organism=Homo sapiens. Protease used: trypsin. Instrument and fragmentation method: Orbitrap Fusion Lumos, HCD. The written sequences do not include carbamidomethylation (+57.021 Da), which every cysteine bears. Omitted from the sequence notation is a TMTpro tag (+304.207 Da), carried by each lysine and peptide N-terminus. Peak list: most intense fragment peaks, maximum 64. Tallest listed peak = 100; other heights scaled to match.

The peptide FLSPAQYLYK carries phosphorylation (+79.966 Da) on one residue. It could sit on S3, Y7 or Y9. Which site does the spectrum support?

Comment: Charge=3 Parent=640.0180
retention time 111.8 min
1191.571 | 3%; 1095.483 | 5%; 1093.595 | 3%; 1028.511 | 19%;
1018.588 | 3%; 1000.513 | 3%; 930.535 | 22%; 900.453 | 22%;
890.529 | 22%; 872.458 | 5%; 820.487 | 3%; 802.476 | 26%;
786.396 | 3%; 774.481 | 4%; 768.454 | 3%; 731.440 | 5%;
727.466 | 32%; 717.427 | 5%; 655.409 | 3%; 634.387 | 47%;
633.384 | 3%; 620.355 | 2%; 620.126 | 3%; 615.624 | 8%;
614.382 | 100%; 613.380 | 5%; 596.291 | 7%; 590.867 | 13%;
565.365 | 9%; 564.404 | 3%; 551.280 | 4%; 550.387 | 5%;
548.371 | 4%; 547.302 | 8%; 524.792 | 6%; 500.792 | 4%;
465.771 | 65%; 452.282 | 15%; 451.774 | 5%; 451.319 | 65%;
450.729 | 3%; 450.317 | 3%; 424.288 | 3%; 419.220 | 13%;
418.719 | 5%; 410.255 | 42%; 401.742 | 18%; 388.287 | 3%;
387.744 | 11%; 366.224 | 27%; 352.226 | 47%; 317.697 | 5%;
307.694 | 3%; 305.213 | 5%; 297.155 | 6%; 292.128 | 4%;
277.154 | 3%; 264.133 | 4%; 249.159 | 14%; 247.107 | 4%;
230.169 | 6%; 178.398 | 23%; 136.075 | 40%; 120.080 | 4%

Modification site S3, peptide FLS[Phospho]PAQYLYK. Ion(s) y4 at 890.529, b5 at 900.453 and b6 at 1028.511: match for S3, no match for Y7. The modification must be on S3, not on Y9, to fit y2 at 614.382, y3 at 727.466 and b5 at 900.453.

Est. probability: 0.99
Interpreted peaks: F immonium (120.080) | Y immonium (136.075) | YL-CO internal (249.159) | QY-CO internal (264.133) | YL internal (277.154) | QY internal (292.128) | PAQ internal (297.155) | cleaved tag (305.213) | y2 2+ (307.694) | a1 (424.288) | y1 (451.319) | b1 (452.282) | b2 (565.365) | y2 (614.382) | b3-H3PO4 (634.387) | y3 (727.466) | b4-H3PO4 (731.440) | b5-H3PO4 (802.476) | a5 (872.458) | y4 (890.529) | b5 (900.453) | b6-H3PO4 (930.535) | a6 (1000.513) | y5 (1018.588) | b6 (1028.511) | b7-H3PO4 (1093.595) | b7 (1191.571)